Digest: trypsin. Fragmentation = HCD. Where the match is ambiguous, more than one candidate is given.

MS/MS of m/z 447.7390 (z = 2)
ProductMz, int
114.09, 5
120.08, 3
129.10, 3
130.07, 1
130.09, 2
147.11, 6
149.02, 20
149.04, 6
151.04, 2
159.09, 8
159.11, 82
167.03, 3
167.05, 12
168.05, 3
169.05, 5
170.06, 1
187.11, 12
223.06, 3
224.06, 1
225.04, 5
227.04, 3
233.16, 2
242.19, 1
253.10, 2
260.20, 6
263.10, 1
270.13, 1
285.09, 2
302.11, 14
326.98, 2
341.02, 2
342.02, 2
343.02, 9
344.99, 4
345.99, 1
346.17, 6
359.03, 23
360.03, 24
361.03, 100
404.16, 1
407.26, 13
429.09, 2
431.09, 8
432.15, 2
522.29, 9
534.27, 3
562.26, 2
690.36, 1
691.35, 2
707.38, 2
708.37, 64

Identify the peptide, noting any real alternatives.
- SVWN[+0.9840]FLK (confident)

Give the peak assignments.
  120.08 imm F
  129.10 y(1)-H2O
  130.09 y(1)-NH3
  147.11 y(1)
  159.09 imm W
  159.11 a(2)
  187.11 b(2)
  242.19 y(2)-H2O
  260.20 y(2)
  263.10 int(N[+0.9840]F)
  302.11 int(WN[+0.9840])
  346.17 y(5)-NH3++
  407.26 y(3)
  522.29 y(4)
  562.26 int(WN[+0.9840]FL)
  691.35 y(5)-NH3
  708.37 y(5)

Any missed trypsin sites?
Zero.

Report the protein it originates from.
Peroxisomal biogenesis factor 3 (PEX3, P56589), residues 4 to 10.